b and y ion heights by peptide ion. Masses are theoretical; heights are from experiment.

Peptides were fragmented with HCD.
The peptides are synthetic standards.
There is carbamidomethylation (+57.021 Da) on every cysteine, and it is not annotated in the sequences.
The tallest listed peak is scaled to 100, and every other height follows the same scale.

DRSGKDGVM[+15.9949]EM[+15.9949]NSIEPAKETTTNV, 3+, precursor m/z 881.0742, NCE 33
960.500=100 y9
659.311=86 b6
841.361=63 b15^2
815.401=60 b8
232.129=50 y2
676.782=36 b12^2
544.284=35 b5
720.298=35 b13^2
792.410=31 y7
333.177=24 y3
1089.542=24 y10
546.243=24 b10^2
619.761=24 b11^2
776.840=23 b14^2
962.436=22 b9
272.135=22 b2
1091.479=21 b10
716.332=11 b7
118.086=11 y1
1202.626=10 y11
480.753=10 y9^2
359.167=8 b3
481.722=6 b9^2

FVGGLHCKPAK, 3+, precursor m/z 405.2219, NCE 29
484.261=100 y9^2
533.795=29 y10^2
370.697=13 y6^2
603.328=9 y5
315.203=8 y3
147.113=7 y1
247.144=7 b2
455.750=6 y8^2
740.387=6 y6
218.150=3 y2
443.298=3 y4
427.239=3 y7^2

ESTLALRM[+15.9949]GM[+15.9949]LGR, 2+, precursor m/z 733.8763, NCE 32
175.119=100 y1
669.355=77 y12^2
318.130=42 b3
549.281=37 y5
345.224=28 y3
696.317=25 y6
232.140=16 y2
502.251=16 b5
431.214=15 b4
217.082=15 b2
625.839=14 y11^2
483.255=13 y8^2

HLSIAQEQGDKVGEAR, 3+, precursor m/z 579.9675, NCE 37
251.150=100 b2
432.220=68 y4
246.156=66 y2
831.432=56 y8
531.289=50 y5
659.383=42 y6
644.318=30 y12^2
522.303=30 b5
959.490=29 y9
1088.533=29 y10
175.119=22 y1
744.376=20 y14^2
650.362=19 b6
338.182=15 b3
1287.629=14 y12
451.266=14 b4
774.410=14 y7
1216.592=12 y11
779.405=10 b7
544.770=8 y10^2
608.799=7 y11^2
480.249=6 y9^2
700.860=6 y13^2
800.918=6 y15^2
375.199=5 y3
1079.512=4 b10
330.195=4 y6^2
261.655=4 b5^2
416.220=3 y8^2
907.463=3 b8
387.709=2 y7^2
325.685=2 b6^2
390.206=2 b7^2
964.485=1 b9
746.873=1 b14^2

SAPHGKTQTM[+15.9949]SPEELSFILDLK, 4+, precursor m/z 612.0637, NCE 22
749.336=100 b14^2
835.492=46 y7
601.392=42 y5
748.460=40 y6
805.878=36 b15^2
488.308=28 y4
684.814=23 b13^2
566.598=22 b16^3
849.394=16 b16^2
418.250=14 y7^2
375.224=14 y3
374.734=14 y6^2
499.893=13 b14^3
260.197=12 y2
922.928=9 b17^2
537.587=9 b15^3
456.879=8 b13^3
571.767=7 b11^2
474.792=7 y8^2
301.200=4 y5^2
948.576=4 y8
653.316=4 b18^3
147.113=2 y1
1077.619=2 y9
979.470=2 b18^2
620.293=1 b12^2
615.621=1 b17^3
413.864=1 b12^3
528.251=1 b10^2
393.188=1 b4
695.877=1 y12^2
1093.525=1 b20^2
652.361=1 y11^2
159.076=1 b2
539.313=1 y9^2